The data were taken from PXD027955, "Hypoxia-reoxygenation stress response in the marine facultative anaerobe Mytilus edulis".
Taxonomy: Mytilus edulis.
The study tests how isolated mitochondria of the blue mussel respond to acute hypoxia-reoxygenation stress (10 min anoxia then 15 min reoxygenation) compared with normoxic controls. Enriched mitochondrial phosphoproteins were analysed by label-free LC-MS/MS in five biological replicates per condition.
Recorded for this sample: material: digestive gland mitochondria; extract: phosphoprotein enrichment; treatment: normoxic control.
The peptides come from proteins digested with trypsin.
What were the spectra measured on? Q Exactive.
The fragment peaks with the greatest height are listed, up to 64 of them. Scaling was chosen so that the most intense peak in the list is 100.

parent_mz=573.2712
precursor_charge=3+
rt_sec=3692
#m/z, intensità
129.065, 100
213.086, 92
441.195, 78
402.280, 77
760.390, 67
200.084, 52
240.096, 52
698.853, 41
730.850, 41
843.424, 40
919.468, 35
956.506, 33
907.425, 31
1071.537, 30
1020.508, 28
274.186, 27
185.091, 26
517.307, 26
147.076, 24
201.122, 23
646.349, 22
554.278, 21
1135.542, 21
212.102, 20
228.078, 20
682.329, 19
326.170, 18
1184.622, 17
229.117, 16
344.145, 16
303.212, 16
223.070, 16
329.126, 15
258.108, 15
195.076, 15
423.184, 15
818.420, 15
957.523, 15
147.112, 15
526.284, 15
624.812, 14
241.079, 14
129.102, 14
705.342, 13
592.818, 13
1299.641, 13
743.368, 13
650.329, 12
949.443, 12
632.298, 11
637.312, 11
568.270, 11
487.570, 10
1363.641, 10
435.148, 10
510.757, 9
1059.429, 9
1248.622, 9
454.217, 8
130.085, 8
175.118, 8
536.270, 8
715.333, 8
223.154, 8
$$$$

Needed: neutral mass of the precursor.
Mass (neutral) 1716.792 Da, computed as (m/z − 1.00728) × 3.

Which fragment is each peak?
147.11	y1 +K
303.21	y2 +R
402.28	y3 +V
517.31	y4 +D
646.35	y5 +E
760.39	y6 +N
907.43	y7 +M[Oxidation]
454.22	y7++
1020.51	y8 +L
510.76	y8++
1135.54	y9 +D
568.27	y9++
1248.62	y10 +L
624.81	y10++
1363.64	y11 +D
682.33	y11++
730.85	y12++ +P
487.57	y12+++
258.11	b2 +EQ
129.10	y1-H2O
130.09	y1-NH3
743.37	y6-NH3
843.42	y7-CH4SO
956.51	y8-CH4SO
1071.54	y9-CH4SO
536.27	y9-CH4SO++
1184.62	y10-CH4SO
1299.64	y11-CH4SO
650.33	y11-CH4SO++
698.85	y12-CH4SO++
240.10	b2-H2O
241.08	b2-NH3
326.17	internal PDL
344.15	internal DLD
441.20	internal PDLD
554.28	internal PDLDL

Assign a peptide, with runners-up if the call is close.
EQPDLDLM[Oxidation]NEDVRK
Confidence: high